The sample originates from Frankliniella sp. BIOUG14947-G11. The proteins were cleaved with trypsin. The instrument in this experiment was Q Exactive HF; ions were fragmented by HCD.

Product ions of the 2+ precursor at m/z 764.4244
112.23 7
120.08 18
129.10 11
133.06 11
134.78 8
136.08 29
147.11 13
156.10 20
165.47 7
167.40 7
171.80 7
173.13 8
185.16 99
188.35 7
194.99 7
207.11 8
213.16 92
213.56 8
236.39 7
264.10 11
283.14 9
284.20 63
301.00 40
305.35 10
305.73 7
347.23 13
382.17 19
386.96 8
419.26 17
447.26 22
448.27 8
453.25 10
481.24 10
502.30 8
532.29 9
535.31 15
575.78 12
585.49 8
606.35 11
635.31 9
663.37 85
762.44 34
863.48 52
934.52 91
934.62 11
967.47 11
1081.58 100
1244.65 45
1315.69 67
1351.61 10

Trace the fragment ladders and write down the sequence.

Since the precursor at m/z 764.4244 has charge 2+, its neutral mass is 1526.834 Da.

y series | from C-terminus | start H2O + H+ (19.018):
y1 147.11: +128.09 = K
y(n) 347.23: +200.12 = possibly L/I + S, or T + V (order not shown)
y(n) 448.27: +101.04 = T
y(n) 535.31: +87.04 = S
y(n) 606.35: +71.04 = A
y(n) 663.37: +57.02 = G
y(n) 762.44: +99.07 = V
y(n) 863.48: +101.04 = T
y(n) 934.52: +71.04 = A
y(n) 1081.58: +147.06 = F
y(n) 1244.65: +163.07 = Y
y(n) 1315.69: +71.04 = A
Intact peptide (MH+) less the final y ion: 212.15 = possibly L/I + V (order not shown)

b ladder from the N-terminus, baseline proton = 1.007:
b2 213.16: +212.15 = possibly L/I + V (order not shown)
b3 284.20: +71.04 = A
b4 447.26: +163.06 = Y

These singly charged ions give only part of the sequence: [212.15 Da]AYFATVGAST[200.12 Da]K.

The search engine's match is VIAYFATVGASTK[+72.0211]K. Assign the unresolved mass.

212.15 Da is VI, whose residues add up to 212.152.
200.12 Da is K[+72.0211], whose residues add up to 200.116.
The peptide's calculated mass is 1526.834 Da.

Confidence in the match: good
Annotation: immonium F = 120.08 | y1-18 = 129.10 | immonium Y = 136.08 | y1 = 147.11 | a2 = 185.16 | b2 = 213.16 | b3 = 284.20 | y2 = 347.23 | AYF internal = 382.17 | a4 = 419.26 | b4 = 447.26 | y3 = 448.27 | y10-18^2 = 532.29 | y4 = 535.31 | y5 = 606.35 | y6 = 663.37 | y7 = 762.44 | y8 = 863.48 | y9 = 934.52 | y10 = 1081.58 | y11 = 1244.65 | y12 = 1315.69